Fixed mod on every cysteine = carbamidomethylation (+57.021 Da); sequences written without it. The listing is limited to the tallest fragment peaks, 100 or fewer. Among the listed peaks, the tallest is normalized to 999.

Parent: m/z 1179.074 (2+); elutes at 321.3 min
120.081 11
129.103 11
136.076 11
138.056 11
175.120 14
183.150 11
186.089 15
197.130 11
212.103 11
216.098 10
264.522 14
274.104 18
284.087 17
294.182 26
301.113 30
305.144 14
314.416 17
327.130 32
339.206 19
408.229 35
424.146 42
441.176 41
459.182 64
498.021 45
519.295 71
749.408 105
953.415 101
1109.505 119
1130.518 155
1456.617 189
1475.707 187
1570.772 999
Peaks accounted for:
- 519.295: y5
- 749.408: y7
- 1570.772: y14
- 186.089: b2
- 301.113: b3
- 459.182: b5
- 129.103: y1-H2O
- 284.087: b3-NH3
- 441.176: b5-H2O
- 197.130: int(PV)
- 216.098: int(NT)
- 274.104: int(ADS)
- 294.182: int(PPV)
- 120.081: immonium F
- 136.076: immonium Y
Top hit: NADSALNTPPVFSMYMVGLMAK (strong)
Modifications: none
Elemental formula: C104H165N25O31S3
Calculated mass: 2356.1265 Da
Explained intensity: 59%
Bonds covered: 6 of 21
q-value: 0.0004
From protein: phosphoserine transaminase (BN1205_071060, V5AYL1)
Precursor neutral mass: 2356.133 Da
Order taken from the database: N1-A2, S4-A5, L6-T8, P9-Y15, M16-V17, G18-K22

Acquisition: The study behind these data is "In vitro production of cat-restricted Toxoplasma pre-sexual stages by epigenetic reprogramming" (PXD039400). The study covers Homo sapiens and Toxoplasma gondii RH. Sample conditions: strain: RH AP2XII-1 mAID / AP2XI-2 mAID; material: infected human foreskin fibroblast cells; genotype: AP2XII-1 and AP2XI-2 conditional double knockdown (auxin-inducible degron); treatment: indole-3-acetic acid (AP2 depletion); time: 48 h; medium: DMEM with 10% fetal bovine serum. The protein sample was treated with trypsin for digestion. Instrument for these spectra: Q Exactive HF.